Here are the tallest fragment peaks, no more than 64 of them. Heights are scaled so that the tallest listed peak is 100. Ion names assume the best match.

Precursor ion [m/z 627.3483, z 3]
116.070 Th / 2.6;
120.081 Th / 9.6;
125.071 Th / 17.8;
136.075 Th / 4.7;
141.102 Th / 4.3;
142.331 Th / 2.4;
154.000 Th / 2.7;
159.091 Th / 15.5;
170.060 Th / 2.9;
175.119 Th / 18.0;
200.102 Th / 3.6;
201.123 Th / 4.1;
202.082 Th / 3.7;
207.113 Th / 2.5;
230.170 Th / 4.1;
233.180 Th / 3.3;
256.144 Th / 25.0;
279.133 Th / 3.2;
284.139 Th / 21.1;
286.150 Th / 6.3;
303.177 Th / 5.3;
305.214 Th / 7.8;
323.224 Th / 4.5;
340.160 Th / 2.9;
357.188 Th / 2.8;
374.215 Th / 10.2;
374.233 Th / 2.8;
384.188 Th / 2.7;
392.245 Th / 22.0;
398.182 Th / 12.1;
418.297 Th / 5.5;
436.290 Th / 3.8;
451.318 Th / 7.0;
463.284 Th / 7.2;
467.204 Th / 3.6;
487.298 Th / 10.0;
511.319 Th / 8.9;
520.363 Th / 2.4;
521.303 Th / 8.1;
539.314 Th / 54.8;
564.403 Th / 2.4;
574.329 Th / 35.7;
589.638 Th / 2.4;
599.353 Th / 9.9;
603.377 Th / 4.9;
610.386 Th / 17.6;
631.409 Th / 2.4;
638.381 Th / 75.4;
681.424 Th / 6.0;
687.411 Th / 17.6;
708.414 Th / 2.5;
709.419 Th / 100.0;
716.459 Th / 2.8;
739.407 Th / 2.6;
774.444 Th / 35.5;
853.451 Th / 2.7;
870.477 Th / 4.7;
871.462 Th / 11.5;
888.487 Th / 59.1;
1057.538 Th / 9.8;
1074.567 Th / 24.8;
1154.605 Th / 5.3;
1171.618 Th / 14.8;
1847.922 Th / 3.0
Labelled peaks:
mz,ion
175.12,y1+
303.18,y2+
374.22,y3+
487.30,y4+
574.33,y5+
687.41,y6+
774.44,y7+
888.49,y8+
1074.57,y9+
1171.62,y10+
392.25,b1+
539.31,b2+
638.38,b3+
709.42,b4+
286.15,y2-NH3+
357.19,y3-NH3+
870.48,y8-H2O+
871.46,y8-NH3+
1057.54,y9-NH3+
521.30,b2-H2O+
511.32,a2+
610.39,a3+
681.42,a4+
200.10,int(AQ)
201.12,int(SL)
202.08,int(NS)
256.14,int(PW-CO)
284.14,int(PW)
398.18,int(PWN)
120.08,imm F
159.09,imm W
305.21,intact tag
Potential peptides:
#1 (+304.21)-SFVAPWNSLSLAQR (0.99)
Formula: C80[13C]7H135N21[15N]2O23; Mass error: -2.4 ppm; Matched intensity: 83%; Protein's organism: Homo sapiens; Residues whose order the peaks leave open: none

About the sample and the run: Sample from Homo sapiens. The digestion used trypsin. MS2 spectra: HCD, acquired on Orbitrap Exploris 480.